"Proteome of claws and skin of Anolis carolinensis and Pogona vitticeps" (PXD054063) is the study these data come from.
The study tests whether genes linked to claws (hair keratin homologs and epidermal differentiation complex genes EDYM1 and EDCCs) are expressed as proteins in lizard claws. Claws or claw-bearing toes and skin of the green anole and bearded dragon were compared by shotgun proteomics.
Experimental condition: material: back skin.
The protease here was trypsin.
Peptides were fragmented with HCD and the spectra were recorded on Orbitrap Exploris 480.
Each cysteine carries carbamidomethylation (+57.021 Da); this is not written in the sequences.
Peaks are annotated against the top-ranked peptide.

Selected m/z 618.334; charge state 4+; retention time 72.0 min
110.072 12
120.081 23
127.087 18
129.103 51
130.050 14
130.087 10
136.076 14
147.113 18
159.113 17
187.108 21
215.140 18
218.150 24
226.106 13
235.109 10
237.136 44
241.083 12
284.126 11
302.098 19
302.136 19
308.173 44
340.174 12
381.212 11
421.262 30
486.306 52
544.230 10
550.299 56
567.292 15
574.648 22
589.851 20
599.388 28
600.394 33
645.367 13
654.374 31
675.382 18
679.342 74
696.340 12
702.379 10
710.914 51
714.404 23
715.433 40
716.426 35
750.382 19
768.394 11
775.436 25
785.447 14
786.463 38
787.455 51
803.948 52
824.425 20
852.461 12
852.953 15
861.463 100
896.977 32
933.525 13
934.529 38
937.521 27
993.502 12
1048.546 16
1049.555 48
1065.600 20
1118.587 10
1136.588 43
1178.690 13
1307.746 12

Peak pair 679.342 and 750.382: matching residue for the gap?
Observed difference: 71.040. Matching residue: alanine (A). Residue mass: 71.037.

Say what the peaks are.
147.113,y1 +K
218.150,y2 +A
381.212,y3 +Y
567.292,y4 +W
696.340,y5 +E
824.425,y6 +K
937.521,y7 +I
1065.600,y8 +K
1178.690,y9 +L
589.851,y9++
1307.746,y10 +E
654.374,y10++
710.914,y11++ +L
775.436,y12++ +E
803.948,y13++ +G
237.136,b2 +VH
308.173,b3 +A
421.262,b4 +L
550.299,b5 +E
679.342,b6 +E
340.174,b6++
750.382,b7 +A
129.103,y1-H2O
130.087,y1-NH3
645.367,y10-H2O++
852.461,y14-NH3++
1118.587,b19-NH3++
235.109,internal YA
110.072,H immonium
136.076,Y immonium

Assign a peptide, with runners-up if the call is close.
* VHALEEANGELELKIKEWYAK 0.99